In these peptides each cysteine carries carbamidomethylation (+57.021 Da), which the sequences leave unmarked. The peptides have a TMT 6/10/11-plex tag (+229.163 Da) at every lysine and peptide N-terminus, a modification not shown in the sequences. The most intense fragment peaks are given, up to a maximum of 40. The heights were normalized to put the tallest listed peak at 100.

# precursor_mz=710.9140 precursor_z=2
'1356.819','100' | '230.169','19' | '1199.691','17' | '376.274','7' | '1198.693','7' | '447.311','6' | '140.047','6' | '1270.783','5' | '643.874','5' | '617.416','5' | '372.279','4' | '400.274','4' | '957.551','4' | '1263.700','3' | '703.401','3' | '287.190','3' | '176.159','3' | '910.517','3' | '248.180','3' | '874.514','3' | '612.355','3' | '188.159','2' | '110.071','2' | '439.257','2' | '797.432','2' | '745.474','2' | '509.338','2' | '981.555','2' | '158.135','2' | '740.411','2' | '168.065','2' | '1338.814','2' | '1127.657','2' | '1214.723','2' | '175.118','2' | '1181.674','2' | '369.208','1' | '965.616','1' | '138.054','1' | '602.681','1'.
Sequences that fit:
1. GLM[+15.9949]EQGIAK (high, 90%)
PTMs: oxidation on M3 | Elemental formula: C56[13C]8H111N13[15N]2O18S | Calculated monoisotopic mass: 1419.8161 Da | Error: -1.9 ppm | Explained intensity: 28% | Backbone bonds with an ion: 7 of 8 | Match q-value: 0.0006 | From protein: SEC7 domain-containing protein (NEMVEDRAFT_v1g102625, A7S350) | Residues whose order the peaks leave open: G6-I7
Peaks accounted for:
y1+ 376.274
y2+ 447.311
y4+ 617.416
y5+ 745.474
y6+ 874.514
b1+ 287.190
b2+ 400.274
y7-CH4SO+ 957.551
b4-CH4SO+ 612.355
b5-CH4SO+ 740.411
b6-CH4SO+ 797.432
b7-CH4SO+ 910.517
b8-CH4SO+ 981.555
a2+ 372.279
tag ion 230.169

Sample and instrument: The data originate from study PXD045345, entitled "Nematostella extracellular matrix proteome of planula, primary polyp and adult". Biological source: Nematostella vectensis. Sample details: material: decellularized mesoglea (extracellular matrix). Enzyme used for proteolysis: trypsin. The instrument was Q Exactive.